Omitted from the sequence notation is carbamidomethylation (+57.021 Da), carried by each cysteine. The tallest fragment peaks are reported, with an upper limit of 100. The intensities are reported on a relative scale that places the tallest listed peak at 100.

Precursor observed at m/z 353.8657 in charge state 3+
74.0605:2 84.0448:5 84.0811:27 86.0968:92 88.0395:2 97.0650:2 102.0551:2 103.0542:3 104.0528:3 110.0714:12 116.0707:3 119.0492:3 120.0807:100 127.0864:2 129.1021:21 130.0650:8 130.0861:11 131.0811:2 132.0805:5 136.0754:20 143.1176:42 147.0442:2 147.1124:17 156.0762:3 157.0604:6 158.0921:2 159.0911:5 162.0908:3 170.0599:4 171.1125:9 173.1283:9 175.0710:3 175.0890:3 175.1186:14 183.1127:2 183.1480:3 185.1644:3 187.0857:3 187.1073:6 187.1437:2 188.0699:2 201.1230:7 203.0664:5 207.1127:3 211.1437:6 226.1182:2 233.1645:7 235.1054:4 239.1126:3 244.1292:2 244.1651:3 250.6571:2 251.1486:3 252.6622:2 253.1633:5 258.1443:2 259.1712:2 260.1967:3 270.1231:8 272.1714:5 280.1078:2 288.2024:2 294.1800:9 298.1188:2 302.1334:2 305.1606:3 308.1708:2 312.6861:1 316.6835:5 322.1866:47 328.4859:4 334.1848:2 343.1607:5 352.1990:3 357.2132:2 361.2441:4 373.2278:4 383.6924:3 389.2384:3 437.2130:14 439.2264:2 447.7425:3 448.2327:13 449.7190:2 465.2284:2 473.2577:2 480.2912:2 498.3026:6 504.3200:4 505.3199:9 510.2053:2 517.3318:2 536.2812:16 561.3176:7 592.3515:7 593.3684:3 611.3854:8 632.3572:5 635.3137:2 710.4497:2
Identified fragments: y1+ = 147.1124, y1++ = 74.0605, y2+ = 260.1967, y3+ = 361.2441, y4+ = 498.3026, y5+ = 611.3854, y6+ = 710.4497, b2+ = 235.1054, y1-H2O+ = 129.1021, y1-NH3+ = 130.0861, y4-H2O+ = 480.2912, b8-H2O++ = 448.2327, a2+ = 207.1127, SDV internal = 302.1334, LHT-H2O internal = 334.1848, LHT internal = 352.1990, imm. K-NH3 = 84.0811, imm. L/I = 86.0968, imm. D = 88.0395, imm. H = 110.0714, imm. F = 120.0807
Top hit: FSDVLHTIK - 0.99
Bond coverage: 7 of 8
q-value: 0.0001
Precursor neutral mass: 1058.575 Da

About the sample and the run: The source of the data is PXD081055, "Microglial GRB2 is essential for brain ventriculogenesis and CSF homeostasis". The sample was obtained from Mus musculus. Sample conditions: material: whole brain; genotype: wild type (Grb2 fl/fl control). Peptides were generated by digestion with trypsin. Spectra from Q Exactive Plus, fragmentation method HCD.